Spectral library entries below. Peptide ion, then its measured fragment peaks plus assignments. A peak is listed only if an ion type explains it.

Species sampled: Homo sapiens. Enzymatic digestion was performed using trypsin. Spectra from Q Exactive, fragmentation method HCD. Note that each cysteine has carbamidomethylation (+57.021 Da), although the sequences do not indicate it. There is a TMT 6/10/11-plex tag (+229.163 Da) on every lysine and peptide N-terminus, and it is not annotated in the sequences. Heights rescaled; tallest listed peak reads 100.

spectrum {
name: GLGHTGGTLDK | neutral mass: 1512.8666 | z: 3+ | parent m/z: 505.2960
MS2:
  (457.297,100) = b3
  (376.275,56) = y1
  (491.303,41) = y2
  (230.170,36) = tag ion
  (297.681,31) = b4(2+)
  (604.387,24) = y3
  (819.477,19) = y6
  (566.362,17) = a4
  (594.356,16) = b4
  (400.275,15) = b2
  (348.205,14) = b5(2+)
  (446.745,13) = b8-H2O(2+)
  (367.711,13) = b6-H2O(2+)
  (405.227,12) = b7(2+)
  (762.457,12) = y5
  (376.716,10) = b6(2+)
  (372.280,10) = a2
  (339.200,10) = b5-H2O(2+)
  (287.192,8) = b1
  (429.302,7) = a3
  (705.435,7) = y4
  (920.524,6) = y7
  (159.076,6) = internal-TG
  (499.292,5) = p-H2O(3+)
  (216.098,5) = internal-TGG
  (396.222,5) = b7-H2O(2+)
  (902.516,3) = y7-H2O
  (195.088,3) = internal-GH
  (801.465,3) = y6-H2O
  (520.291,3) = y8-H2O(2+)
  (560.799,1) = b10-H2O(2+)
  (744.442,1) = y5-H2O
  (259.197,1) = a1
}
Posterior probability: 99%

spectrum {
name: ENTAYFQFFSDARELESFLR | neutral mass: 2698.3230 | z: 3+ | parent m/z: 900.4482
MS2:
  (560.809,100) = y9(2+)
  (175.119,80) = y1
  (808.403,80) = b5
  (230.170,78) = tag ion
  (120.081,71) = imm. F
  (645.340,64) = b4
  (522.303,52) = y4
  (136.076,39) = imm. Y
  (955.471,29) = b6
  (574.305,25) = b3
  (1083.531,22) = b7
  (359.213,19) = b1
  (276.134,18) = internal-FQ
  (764.431,18) = y6
  (1171.070,16) = y19(2+)
  (1305.651,16) = y11-NH3
  (473.254,11) = b2
  (1089.522,10) = b16(2+)
  (893.476,9) = y7
  (1063.525,9) = y17(2+)
  (1133.034,8) = b17(2+)
  (1124.533,8) = b17-NH3(2+)
  (1028.002,8) = y16(2+)
  (1104.585,8) = y9-NH3 13C
  (331.218,7) = a1
  (1103.582,7) = y9-NH3
  (158.092,7) = y1-NH3
  (525.292,5) = y8(2+)
  (216.097,5) = internal-NT
  (287.134,5) = internal-NTA
}
Posterior probability: 99%

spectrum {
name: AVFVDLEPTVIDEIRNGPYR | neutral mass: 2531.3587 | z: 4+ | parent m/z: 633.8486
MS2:
  (761.441,100) = b5
  (765.408,50) = y13(2+)
  (547.345,45) = b3
  (400.276,34) = b2
  (502.768,22) = y8(2+)
  (301.208,21) = b1
  (716.882,20) = y12(2+)
  (175.119,16) = y1
  (646.414,15) = b4
  (230.170,14) = tag ion
  (438.246,14) = y7(2+)
  (181.097,14) = internal-PT-H2O
  (666.358,13) = y11(2+)
  (201.124,12) = internal-TV
  (616.824,11) = y10(2+)
  (171.113,11) = internal-PT-CO
  (874.526,11) = b6
  (199.108,10) = internal-PT
  (1102.530,10) = y9-NH3
  (173.129,8) = internal-TV-CO
  (280.166,8) = internal-PTV-H2O
  (756.902,8) = y13-NH3(2+)
  (606.300,7) = y5
  (1215.614,7) = y10-NH3
  (120.081,7) = imm. F
  (273.213,7) = a1
  (372.282,6) = a2
  (1003.567,6) = b7
  (745.376,6) = y6-NH3
  (492.257,6) = y4
  (519.350,6) = a3
  (756.403,6) = y13-H2O(2+)
  (298.176,5) = internal-PTV
  (858.460,5) = y7-NH3
  (987.500,5) = y8-NH3
  (560.282,4) = y9(2+)
  (589.273,4) = y5-NH3
  (821.426,4) = y14-H2O(2+) 13C
  (215.103,4) = internal-VD
  (229.118,4) = internal-DL
  (618.419,3) = a4
  (183.113,3) = internal-TV-H2O
  (435.234,3) = y3
  (158.093,3) = y1-NH3
  (820.923,3) = y14-H2O(2+)
  (243.134,3) = internal-LE
}
Posterior probability: 99%